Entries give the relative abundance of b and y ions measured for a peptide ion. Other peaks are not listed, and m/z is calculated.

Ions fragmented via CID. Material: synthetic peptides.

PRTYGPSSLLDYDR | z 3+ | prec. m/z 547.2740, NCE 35
175.119 ... 18 [y1]
227.108 ... 13 [y3 2+]
254.161 ... 6 [b2]
259.640 ... 1 [b4 2+]
284.622 ... 5 [y4 2+]
288.150 ... 2 [b5 2+]
290.146 ... 22 [y2]
336.677 ... 22 [b6 2+]
341.164 ... 130 [y5 2+]
355.209 ... 3 [b3]
380.193 ... 111 [b7 2+]
397.706 ... 52 [y6 2+]
423.709 ... 94 [b8 2+]
441.222 ... 30 [y7 2+]
453.209 ... 228 [y3]
480.251 ... 697 [b9 2+]
518.272 ... 52 [b4]
533.264 ... 23 [y9 2+]
536.793 ... 829 [b10 2+]
561.775 ... 11 [y10 2+]
568.236 ... 995 [y4]
575.294 ... 31 [b5]
594.306 ... 318 [b11 2+]
675.838 ... 52 [b12 2+]
681.320 ... 1000 [y5]
693.830 ... 11 [y12 2+]
733.352 ... 74 [b13 2+]
759.378 ... 72 [b7]
794.404 ... 80 [y6]
846.410 ... 88 [b8]
881.436 ... 57 [y7]
959.495 ... 88 [b9]
968.468 ... 11 [y8]
1065.521 ... 1 [y9]
1072.579 ... 4 [b10]
1122.543 ... 1 [y10]
1187.605 ... 1 [b11]

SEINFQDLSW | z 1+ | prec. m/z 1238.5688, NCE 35
405.213 ... 4 [y3]
444.209 ... 32 [b4]
520.240 ... 8 [y4]
591.277 ... 127 [b5]
648.299 ... 117 [y5]
719.336 ... 117 [b6]
795.367 ... 84 [y6]
834.363 ... 268 [b7]
909.410 ... 75 [y7]
947.447 ... 675 [b8]
1022.494 ... 88 [y8]
1034.479 ... 1000 [b9]
1151.537 ... 1 [y9]

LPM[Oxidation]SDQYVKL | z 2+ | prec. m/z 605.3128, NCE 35
211.144 ... 12 [b2]
260.197 ... 169 [y2]
325.697 ... 2 [y5 2+]
358.180 ... 14 [b3]
359.265 ... 35 [y3]
383.211 ... 6 [y6 2+]
426.727 ... 9 [y7 2+]
445.212 ... 18 [b4]
500.244 ... 73 [y8 2+]
522.329 ... 38 [y4]
539.766 ... 91 [b9 2+]
548.771 ... 1000 [y9 2+]
560.238 ... 89 [b5]
650.387 ... 71 [y5]
688.297 ... 41 [b6]
765.414 ... 19 [y6]
851.360 ... 60 [b7]
852.446 ... 115 [y7]
950.429 ... 345 [b8]
999.482 ... 89 [y8]
1078.524 ... 22 [b9]
1096.534 ... 15 [y9]

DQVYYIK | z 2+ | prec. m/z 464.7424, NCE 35
147.113 ... 42 [y1]
244.093 ... 630 [b2]
260.197 ... 46 [y2]
293.665 ... 1 [y4 2+]
343.161 ... 207 [b3]
343.200 ... 207 [y5 2+]
407.229 ... 25 [y6 2+]
423.260 ... 133 [y3]
506.225 ... 42 [b4]
586.324 ... 639 [y4]
669.288 ... 34 [b5]
685.392 ... 1000 [y5]
782.372 ... 89 [b6]
813.451 ... 1 [y6]

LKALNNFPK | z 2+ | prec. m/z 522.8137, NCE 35
147.113 ... 1 [y1]
242.186 ... 135 [b2]
244.166 ... 53 [y2]
253.142 ... 1 [y4 2+]
310.164 ... 1 [y5 2+]
313.223 ... 40 [b3]
327.700 ... 1 [b6 2+]
366.706 ... 1 [y6 2+]
391.234 ... 21 [y3]
401.235 ... 2 [b7 2+]
402.224 ... 2 [y7 2+]
426.307 ... 20 [b4]
449.761 ... 3 [b8 2+]
466.272 ... 261 [y8 2+]
505.277 ... 78 [y4]
540.350 ... 5 [b5]
619.320 ... 104 [y5]
654.393 ... 10 [b6]
732.404 ... 163 [y6]
801.462 ... 76 [b7]
803.441 ... 1000 [y7]
898.515 ... 9 [b8]
931.536 ... 9 [y8]

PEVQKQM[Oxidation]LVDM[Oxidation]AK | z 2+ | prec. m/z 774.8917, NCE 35
227.103 ... 97 [b2]
326.171 ... 206 [b3]
365.185 ... 519 [y3]
420.204 ... 20 [y7 2+]
429.213 ... 22 [b7 2+]
454.230 ... 342 [b4]
480.212 ... 537 [y4]
484.233 ... 85 [y8 2+]
535.289 ... 21 [b9 2+]
548.280 ... 52 [y9 2+]
579.281 ... 210 [y5]
582.325 ... 378 [b5]
612.310 ... 104 [y10 2+]
661.844 ... 1000 [y11 2+]
666.320 ... 128 [b11 2+]
692.365 ... 588 [y6]
726.365 ... 205 [y12 2+]
839.400 ... 316 [y7]
857.419 ... 107 [b7]
967.459 ... 510 [y8]
970.503 ... 183 [b8]
1069.571 ... 485 [b9]
1095.554 ... 391 [y9]
1184.598 ... 654 [b10]
1223.612 ... 218 [y10]
1322.681 ... 35 [y11]
1331.633 ... 72 [b11]

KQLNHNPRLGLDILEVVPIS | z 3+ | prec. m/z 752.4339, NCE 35
219.134 ... 1 [y2]
257.161 ... 1 [b2]
311.177 ... 1 [b5 2+]
316.187 ... 96 [y3]
368.198 ... 1 [b6 2+]
370.245 ... 1 [b3]
415.255 ... 11 [y4]
484.288 ... 1 [b4]
514.324 ... 2 [y5]
551.317 ... 3 [b9 2+]
579.828 ... 2 [b10 2+]
621.347 ... 2 [b5]
636.370 ... 3 [b11 2+]
643.366 ... 10 [y6]
693.884 ... 8 [b12 2+]
712.430 ... 5 [y13 2+]
735.390 ... 13 [b6]
756.450 ... 1 [y7]
806.968 ... 12 [b14 2+]
832.442 ... 1 [b7]
869.534 ... 1 [y8]
871.489 ... 44 [b15 2+]
886.507 ... 1 [y16 2+]
921.023 ... 102 [b16 2+]
943.528 ... 1 [y17 2+]
970.557 ... 1000 [b17 2+]
984.561 ... 5 [y9]
988.544 ... 1 [b8]
1000.070 ... 2 [y18 2+]
1019.084 ... 9 [b18 2+]
1064.100 ... 7 [y19 2+]
1075.626 ... 8 [b19 2+]
1097.645 ... 1 [y10]
1101.628 ... 1 [b9]
1154.667 ... 1 [y11]
1158.649 ... 1 [b10]
1267.751 ... 1 [y12]
1271.733 ... 1 [b11]

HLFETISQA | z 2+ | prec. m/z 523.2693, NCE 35
218.114 ... 67 [y2]
251.150 ... 12 [b2]
264.134 ... 1 [b4 2+]
305.146 ... 357 [y3]
371.200 ... 427 [b6 2+]
398.219 ... 18 [b3]
414.716 ... 352 [b7 2+]
418.230 ... 40 [y4]
478.745 ... 279 [b8 2+]
519.277 ... 1 [y5]
527.261 ... 11 [b4]
628.309 ... 155 [b5]
648.320 ... 13 [y6]
741.393 ... 1000 [b6]
795.388 ... 3 [y7]
828.425 ... 191 [b7]
908.472 ... 1 [y8]
956.484 ... 19 [b8]

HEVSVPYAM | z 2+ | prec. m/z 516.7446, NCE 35
150.058 ... 53 [y1]
221.095 ... 94 [y2]
227.108 ... 4 [b4 2+]
267.109 ... 6 [b2]
325.169 ... 33 [b6 2+]
366.177 ... 15 [b3]
406.701 ... 81 [b7 2+]
442.219 ... 1000 [b8 2+]
453.209 ... 17 [b4]
481.212 ... 802 [y4]
552.278 ... 846 [b5]
580.280 ... 10 [y5]
649.330 ... 19 [b6]
667.312 ... 8 [y6]
766.380 ... 5 [y7]
812.394 ... 275 [b7]
883.431 ... 526 [b8]
895.423 ... 1 [y8]